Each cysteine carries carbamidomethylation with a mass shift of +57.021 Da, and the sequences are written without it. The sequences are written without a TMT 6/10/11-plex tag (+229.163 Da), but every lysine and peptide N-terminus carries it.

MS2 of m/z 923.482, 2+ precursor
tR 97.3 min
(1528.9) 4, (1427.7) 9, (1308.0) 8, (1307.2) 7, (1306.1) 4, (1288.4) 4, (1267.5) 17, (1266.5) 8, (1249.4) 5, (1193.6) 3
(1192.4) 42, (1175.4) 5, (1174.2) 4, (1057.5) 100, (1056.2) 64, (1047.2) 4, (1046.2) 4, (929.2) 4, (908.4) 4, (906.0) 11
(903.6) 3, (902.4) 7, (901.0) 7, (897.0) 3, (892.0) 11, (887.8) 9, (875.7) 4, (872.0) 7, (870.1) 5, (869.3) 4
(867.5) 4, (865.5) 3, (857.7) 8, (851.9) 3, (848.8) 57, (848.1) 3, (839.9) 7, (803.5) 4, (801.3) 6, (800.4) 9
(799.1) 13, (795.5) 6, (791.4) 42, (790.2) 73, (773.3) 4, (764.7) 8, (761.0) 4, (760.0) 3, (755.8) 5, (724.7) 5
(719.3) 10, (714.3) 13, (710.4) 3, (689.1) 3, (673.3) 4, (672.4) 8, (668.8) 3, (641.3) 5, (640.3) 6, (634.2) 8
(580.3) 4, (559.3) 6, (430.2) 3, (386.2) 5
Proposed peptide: VTELQQQPLCTSVN [likely, 65%]
Precursor neutral mass: 1844.949 Da
Assignments:
580.3: y5
790.2: y7
430.2: b2
559.3: b3
672.4: b4
800.4: b5
1056.2: b7
1266.5: b9
773.3: y7-17
673.3: b4+i
791.4: y7+i
801.3: b5+i

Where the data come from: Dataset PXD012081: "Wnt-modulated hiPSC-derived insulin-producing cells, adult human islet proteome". Sample: Homo sapiens. The sample: run type: fraction series; material: hiPSC-derived pancreatic endocrine cells and adult pancreatic islets (mixed in TMT pool); extract: basic pH reversed-phase peptide fraction. Cleaved with trypsin. Instrument: Orbitrap Fusion (fragmentation by CID). Fragment tolerance: 0.5 m/z.